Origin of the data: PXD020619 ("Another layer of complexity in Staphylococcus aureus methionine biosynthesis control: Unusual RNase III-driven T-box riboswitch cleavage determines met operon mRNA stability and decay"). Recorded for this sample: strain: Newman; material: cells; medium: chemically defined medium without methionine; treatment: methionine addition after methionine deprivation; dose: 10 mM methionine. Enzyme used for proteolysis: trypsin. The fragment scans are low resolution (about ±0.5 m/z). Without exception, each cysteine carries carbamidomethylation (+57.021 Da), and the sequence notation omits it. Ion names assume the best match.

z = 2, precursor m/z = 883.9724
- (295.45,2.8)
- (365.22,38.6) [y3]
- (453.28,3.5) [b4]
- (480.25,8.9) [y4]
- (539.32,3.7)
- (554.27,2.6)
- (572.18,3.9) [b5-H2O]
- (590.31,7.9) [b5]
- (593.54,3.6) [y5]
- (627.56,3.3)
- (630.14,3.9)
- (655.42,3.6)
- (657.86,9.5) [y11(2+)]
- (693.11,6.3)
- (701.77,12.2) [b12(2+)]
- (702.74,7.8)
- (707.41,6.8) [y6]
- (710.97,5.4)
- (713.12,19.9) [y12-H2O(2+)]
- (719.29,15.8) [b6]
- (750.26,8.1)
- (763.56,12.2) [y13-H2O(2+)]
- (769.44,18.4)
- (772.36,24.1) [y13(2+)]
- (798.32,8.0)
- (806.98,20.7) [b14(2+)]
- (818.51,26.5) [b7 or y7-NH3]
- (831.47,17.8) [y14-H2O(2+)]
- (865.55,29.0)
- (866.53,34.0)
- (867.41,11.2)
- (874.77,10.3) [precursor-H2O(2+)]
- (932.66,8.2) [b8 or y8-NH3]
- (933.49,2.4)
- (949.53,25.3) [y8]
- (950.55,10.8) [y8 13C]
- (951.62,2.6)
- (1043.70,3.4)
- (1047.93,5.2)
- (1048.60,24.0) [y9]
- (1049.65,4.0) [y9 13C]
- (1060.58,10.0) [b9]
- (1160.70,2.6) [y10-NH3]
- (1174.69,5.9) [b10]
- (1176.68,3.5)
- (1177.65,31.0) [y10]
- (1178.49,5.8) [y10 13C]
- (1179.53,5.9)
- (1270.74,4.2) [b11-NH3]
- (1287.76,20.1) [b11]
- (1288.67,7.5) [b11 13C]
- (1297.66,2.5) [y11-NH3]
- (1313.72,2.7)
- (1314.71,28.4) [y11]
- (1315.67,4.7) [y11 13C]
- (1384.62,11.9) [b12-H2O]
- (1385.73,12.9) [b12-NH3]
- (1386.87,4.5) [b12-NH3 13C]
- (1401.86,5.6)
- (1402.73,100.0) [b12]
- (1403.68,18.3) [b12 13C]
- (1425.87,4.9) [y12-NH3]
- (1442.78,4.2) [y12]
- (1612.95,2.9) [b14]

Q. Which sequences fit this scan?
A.
#1 SK[+8.0142]TQHEVNQNIDPLK[+8.0142], 0.99

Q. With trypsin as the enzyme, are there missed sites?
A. There are none.